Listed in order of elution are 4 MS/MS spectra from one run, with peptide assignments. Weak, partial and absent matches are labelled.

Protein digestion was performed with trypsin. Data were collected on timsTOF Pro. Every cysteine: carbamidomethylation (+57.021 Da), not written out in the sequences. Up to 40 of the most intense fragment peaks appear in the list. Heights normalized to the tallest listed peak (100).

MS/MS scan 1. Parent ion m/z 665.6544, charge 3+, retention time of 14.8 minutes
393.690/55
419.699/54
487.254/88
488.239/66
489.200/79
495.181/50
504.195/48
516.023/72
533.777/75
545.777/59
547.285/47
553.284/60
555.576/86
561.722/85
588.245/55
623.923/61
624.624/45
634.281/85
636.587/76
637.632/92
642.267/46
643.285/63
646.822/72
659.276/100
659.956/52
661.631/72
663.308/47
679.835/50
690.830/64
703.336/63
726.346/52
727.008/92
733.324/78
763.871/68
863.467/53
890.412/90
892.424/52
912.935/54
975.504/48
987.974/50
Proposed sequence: NFKVDNSSLTGESEPQSR, toss-up, 60%
Peak labels: 487.254 [y4], 646.822 [b12(2+)], 703.336 [y6], 892.424 [b8]

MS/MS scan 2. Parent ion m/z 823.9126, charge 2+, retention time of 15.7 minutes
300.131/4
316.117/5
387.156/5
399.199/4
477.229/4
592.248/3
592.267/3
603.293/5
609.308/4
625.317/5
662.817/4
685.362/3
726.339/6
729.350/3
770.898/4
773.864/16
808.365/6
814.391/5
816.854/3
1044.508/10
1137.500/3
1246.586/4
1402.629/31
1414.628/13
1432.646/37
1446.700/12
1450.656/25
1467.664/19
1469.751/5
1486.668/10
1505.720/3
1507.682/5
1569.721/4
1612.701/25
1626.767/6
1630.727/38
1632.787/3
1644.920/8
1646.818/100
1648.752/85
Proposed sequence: SISISDPEDEEGIKK, toss-up, 60%
Peak labels: 1646.818 [precursor], 1446.700 [y13], 1044.508 [y9], 603.293 [b6], 1246.586 [y11]

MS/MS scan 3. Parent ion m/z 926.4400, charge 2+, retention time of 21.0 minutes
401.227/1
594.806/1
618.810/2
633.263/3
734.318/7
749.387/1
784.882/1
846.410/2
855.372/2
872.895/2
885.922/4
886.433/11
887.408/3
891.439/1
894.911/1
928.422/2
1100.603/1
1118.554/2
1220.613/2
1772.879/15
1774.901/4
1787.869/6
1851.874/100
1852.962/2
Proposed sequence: FPCEVTPTEGGIM(+15.99)VGNK, toss-up, 60%
Peak labels: 734.318 [b6], 633.263 [b5], 1118.554 [y11]

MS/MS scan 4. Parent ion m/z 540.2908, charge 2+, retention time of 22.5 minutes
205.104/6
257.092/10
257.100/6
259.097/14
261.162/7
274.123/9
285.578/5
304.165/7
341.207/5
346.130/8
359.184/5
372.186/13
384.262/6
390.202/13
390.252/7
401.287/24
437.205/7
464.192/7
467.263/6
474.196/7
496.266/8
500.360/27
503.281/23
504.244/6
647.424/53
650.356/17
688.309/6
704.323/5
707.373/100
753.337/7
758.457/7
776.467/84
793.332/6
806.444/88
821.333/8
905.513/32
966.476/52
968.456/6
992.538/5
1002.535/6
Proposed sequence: SSEEFVILR, near certain, 99%
Peak labels: 776.467 [y6], 647.424 [y5], 905.513 [y7], 500.360 [y4], 401.287 [y3], 758.457 [y6-H2O], 384.262 [y3-NH3], 992.538 [y8]